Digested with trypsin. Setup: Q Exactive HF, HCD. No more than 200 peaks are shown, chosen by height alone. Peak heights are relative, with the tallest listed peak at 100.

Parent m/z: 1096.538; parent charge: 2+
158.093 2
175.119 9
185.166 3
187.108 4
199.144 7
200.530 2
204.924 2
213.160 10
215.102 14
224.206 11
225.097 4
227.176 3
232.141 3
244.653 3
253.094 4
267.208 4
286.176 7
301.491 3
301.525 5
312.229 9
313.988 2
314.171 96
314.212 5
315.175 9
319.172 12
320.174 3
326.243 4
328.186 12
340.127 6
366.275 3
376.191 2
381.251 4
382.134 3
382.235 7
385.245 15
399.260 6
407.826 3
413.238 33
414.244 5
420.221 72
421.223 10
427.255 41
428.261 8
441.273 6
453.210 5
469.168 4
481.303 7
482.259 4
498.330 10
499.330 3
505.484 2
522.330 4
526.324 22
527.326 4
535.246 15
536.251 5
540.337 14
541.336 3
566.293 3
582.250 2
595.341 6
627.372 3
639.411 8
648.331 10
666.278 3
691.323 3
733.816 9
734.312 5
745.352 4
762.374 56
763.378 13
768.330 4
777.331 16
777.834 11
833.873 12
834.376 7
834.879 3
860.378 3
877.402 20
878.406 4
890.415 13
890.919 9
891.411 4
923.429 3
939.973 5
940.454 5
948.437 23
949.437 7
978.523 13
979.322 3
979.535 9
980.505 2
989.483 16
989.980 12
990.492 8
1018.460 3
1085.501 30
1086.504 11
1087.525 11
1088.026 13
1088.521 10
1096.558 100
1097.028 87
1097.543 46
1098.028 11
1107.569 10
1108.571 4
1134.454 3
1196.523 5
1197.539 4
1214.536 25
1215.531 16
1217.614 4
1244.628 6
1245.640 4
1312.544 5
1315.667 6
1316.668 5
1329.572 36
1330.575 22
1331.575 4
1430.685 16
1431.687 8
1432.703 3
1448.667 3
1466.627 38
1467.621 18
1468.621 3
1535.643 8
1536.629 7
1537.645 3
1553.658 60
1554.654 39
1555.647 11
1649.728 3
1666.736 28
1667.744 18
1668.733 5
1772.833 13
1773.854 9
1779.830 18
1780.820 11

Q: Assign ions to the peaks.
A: y1 +R 175.119 | y2 +G 232.141 | y3 +S 319.172 | y4 +T 420.221 | y5 +D 535.246 | y6 +L 648.331 | y7 +N 762.374 | y8 +D 877.402 | y9 +A 948.437 | y10 +H 1085.501 | y11 +E 1214.536 | y12 +D 1329.572 | y13 +H 1466.627 | y13 2+ 733.816 | y14 +S 1553.658 | y14 2+ 777.331 | y15 +L 1666.736 | y15 2+ 833.873 | y16 +L 1779.830 | y16 2+ 890.415 | y18 2+ +VV 989.483 | b2 +VD 215.102 | b3 +V 314.171 | b4 +V 413.238 | b5 +L 526.324 | b6 +L 639.411 | b9 +SHD 978.523 | b10 +E 1107.569 | b11 +H 1244.628 | b12 +A 1315.667 | b13 +D 1430.685 | b16 +NLD 1772.833 | y1-NH3 158.093 | y7-NH3 745.352 | y8-NH3 860.378 | y11-H2O 1196.523 | y12-NH3 1312.544 | y14-H2O 1535.643 | y14-H2O 2+ 768.330 | y15-NH3 1649.728 | a2 187.108 | a3 286.176 | a4 385.245 | a5 498.330 | parent-H2O 2+ 1087.525 | int(VL-CO) 185.166 | int(VV) 199.144 | int(VL) 213.160 | int(SH) 225.097 | int(LL) 227.176 | int(HD) 253.094 | int(VVL) 312.229 | int(VLL) 326.243 | int(SHD) 340.127 | int(HDE) 382.134 | int(DVVL) 427.255 | int(LSHD) 453.210 | int(SHDE) 469.168 | b3 isotope 315.175 | y3 isotope 320.174 | b4 isotope 414.244 | y4 isotope 421.223 | int(DVVL) isotope 428.261 | a5 isotope 499.330 | b5 isotope 527.326 | y5 isotope 536.251 | y13 2+ isotope 734.312 | y7 isotope 763.378 | y14 2+ isotope 777.834 | y15 2+ isotope 834.376 | y15 2+ 2nd isotope 834.879 | y8 isotope 878.406 | y16 2+ isotope 890.919 | y9 isotope 949.437 | y18 2+ isotope 989.980 | y10 isotope 1086.504 | parent-H2O 2+ isotope 1088.026 | parent-H2O 2+ 2nd isotope 1088.521 | b10 isotope 1108.571 | y11 isotope 1215.531 | b11 isotope 1245.640 | b12 isotope 1316.668 | y12 isotope 1330.575 | y12 2nd isotope 1331.575 | b13 isotope 1431.687 | b13 2nd isotope 1432.703 | y13 isotope 1467.621 | y13 2nd isotope 1468.621 | y14 isotope 1554.654 | y14 2nd isotope 1555.647 | y15 isotope 1667.744 | y15 2nd isotope 1668.733 | y16 isotope 1780.820

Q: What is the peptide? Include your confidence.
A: VDVVLLSHDEHADNLDTSGR - 0.99

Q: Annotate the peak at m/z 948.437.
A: m/z 948.437 represents y9, namely the last 9 residues (ADNLDTSGR), charge 1+.

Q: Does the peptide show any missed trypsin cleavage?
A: None were missed.